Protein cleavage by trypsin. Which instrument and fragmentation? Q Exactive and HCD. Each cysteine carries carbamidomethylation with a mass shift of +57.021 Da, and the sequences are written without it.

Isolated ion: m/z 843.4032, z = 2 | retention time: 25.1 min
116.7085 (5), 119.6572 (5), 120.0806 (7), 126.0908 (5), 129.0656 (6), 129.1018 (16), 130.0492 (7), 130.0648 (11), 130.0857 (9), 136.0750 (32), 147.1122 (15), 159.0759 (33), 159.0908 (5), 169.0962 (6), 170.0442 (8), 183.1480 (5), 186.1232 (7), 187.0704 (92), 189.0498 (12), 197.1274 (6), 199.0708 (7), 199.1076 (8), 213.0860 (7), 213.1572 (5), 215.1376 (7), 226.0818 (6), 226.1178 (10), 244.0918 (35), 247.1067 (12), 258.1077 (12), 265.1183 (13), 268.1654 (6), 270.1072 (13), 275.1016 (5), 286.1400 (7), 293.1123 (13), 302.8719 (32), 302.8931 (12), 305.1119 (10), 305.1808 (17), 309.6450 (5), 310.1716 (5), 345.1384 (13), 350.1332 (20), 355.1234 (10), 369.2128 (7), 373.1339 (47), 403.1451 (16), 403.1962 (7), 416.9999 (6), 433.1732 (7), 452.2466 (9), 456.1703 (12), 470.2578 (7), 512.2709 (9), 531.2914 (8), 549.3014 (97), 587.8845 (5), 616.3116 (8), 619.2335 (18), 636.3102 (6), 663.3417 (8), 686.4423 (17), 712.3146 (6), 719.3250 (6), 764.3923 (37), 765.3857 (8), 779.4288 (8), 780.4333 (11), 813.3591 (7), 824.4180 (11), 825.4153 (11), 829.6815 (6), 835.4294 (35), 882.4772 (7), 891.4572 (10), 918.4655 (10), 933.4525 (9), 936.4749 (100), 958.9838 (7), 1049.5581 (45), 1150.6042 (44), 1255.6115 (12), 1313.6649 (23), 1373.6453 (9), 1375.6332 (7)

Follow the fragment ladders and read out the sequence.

Precursor neutral mass is 1684.792 Da (m/z 843.4032, charge state 2+).

Beginning at water plus a proton (19.018), read the y ions from the C-terminus:
y1 147.1122: +128.0944 = K
y3 305.1808: +158.0686 = a gap (could be A + S, or G + T, in either order)
y4 452.2466: +147.0658 = F
y5 549.3014: +97.0548 = P
y6 663.3417: +114.0403 = N
y7 764.3923: +101.0506 = T
y8 835.4294: +71.0371 = A
y9 936.4749: +101.0455 = T
y10 1049.5581: +113.0832 = L/I
y11 1150.6042: +101.0461 = T
y12 1313.6649: +163.0607 = Y
From the final y ion to the full peptide (MH+): 372.13 = residues left unassigned

b series | from N-terminus | start H+ (1.007):
b(n) 187.0704: +186.0631 = a gap (could be W, or A + D, or E + G, in either order)
b(n) 244.0918: +57.0214 = G
b(n) 373.1339: +129.0421 = E

Together the steps give (186.0631 Da)GEYTLTATNPF(158.0686 Da)K, with each open stretch written as its mass. L = Leu or Ile.

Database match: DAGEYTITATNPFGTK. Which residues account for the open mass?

186.0631 = DA (calculated 186.064)
158.0686 = GT (calculated 158.069)
Its calculated mass is 1684.794 Da, and the precursor gives 1684.792.

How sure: 0.99
What each peak is: y9+ (936.4749) | y5+ (549.3014) | b2+ (187.0704) | b4+ (373.1339) | y10+ (1049.5581) | y11+ (1150.6042) | y7+ (764.3923) | y8+ (835.4294) | b3+ (244.0918) | a2+ (159.0759) | Y immonium (136.0750) | y12+ (1313.6649) | int. GEY (350.1332) | b6-H2O+ (619.2335) | y3+ (305.1808) | y1-H2O+ (129.1018) | y1+ (147.1122) | int. EY (293.1123) | int. YT (265.1183) | a4+ (345.1384) | int. YT-H2O (247.1067) | int. AGE (258.1077) | b4-H2O+ (355.1234) | y9-H2O+ (918.4655) | y1-NH3+ (130.0857) | y4+ (452.2466) | y5-H2O+ (531.2914) | y6+ (663.3417) | F immonium (120.0806) | int. TI (215.1376) | int. PFGT (403.1962) | b3-H2O+ (226.0818) | int. AG (129.0656) | int. TI-H2O (197.1274) | int. EY-H2O (275.1016)